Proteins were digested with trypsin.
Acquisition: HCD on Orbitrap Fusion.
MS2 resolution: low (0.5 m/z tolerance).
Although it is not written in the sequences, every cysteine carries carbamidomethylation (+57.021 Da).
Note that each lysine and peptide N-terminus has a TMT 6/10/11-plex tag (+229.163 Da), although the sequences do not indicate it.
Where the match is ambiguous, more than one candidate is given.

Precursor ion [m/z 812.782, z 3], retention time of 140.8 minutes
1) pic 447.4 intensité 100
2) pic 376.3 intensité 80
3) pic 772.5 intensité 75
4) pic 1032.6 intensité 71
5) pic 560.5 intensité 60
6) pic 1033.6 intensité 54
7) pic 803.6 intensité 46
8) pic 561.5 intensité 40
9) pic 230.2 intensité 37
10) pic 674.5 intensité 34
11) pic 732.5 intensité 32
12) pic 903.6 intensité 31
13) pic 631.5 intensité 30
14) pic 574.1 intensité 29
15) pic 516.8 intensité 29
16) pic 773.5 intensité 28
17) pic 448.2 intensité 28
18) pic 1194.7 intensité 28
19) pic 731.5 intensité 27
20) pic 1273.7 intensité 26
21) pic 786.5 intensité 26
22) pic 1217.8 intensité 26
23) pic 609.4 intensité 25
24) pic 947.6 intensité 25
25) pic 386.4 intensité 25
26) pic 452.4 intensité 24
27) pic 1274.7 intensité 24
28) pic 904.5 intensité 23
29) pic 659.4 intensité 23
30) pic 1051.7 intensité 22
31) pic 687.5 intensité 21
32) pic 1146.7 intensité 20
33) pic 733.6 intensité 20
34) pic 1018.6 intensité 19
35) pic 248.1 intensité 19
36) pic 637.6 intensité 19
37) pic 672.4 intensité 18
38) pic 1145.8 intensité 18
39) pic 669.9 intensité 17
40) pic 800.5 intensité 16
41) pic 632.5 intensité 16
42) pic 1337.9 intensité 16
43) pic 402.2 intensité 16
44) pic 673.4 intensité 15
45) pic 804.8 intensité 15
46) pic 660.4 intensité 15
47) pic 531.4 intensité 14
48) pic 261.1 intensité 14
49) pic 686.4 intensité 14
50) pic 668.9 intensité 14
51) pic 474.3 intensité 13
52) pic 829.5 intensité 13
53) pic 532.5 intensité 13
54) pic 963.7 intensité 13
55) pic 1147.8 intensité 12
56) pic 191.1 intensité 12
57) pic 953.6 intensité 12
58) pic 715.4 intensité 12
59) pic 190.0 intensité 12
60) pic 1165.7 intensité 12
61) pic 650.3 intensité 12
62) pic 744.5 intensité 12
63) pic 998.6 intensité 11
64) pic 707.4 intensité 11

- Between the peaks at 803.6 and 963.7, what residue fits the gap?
  A difference of 160.1 is observed; it matches cysteine (C) with carbamidomethylation, residue mass 160.0.

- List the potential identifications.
  SVDQLMELAGLSCATAIAK (firm, 99%)

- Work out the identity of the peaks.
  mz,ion
376.3,y(1)
447.4,y(2)
448.2,y(2) isotope
531.4,b(3)
560.5,y(3)
631.5,y(4)
632.5,y(4) isotope
637.6,b(10)^2 or y(11)-H2O^2
659.4,b(4)
732.5,y(5)
744.5,a(5)
772.5,b(5)
773.5,b(5) isotope
786.5,y(6)-NH3
803.6,y(6)
804.8,y(6) isotope
903.6,b(6) or b(15)^2
953.6,y(16)^2
963.7,y(7)
1032.6,b(7)
1033.6,b(7) isotope
1051.7,y(18)-H2O^2
1145.8,b(8) or y(9)-H2O
1146.7,y(9)-NH3
1147.8,y(9)-NH3 isotope
1273.7,b(10)
1274.7,b(10) isotope

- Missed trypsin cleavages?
  None.

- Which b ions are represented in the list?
  b3, b4, b5, b7 and b10.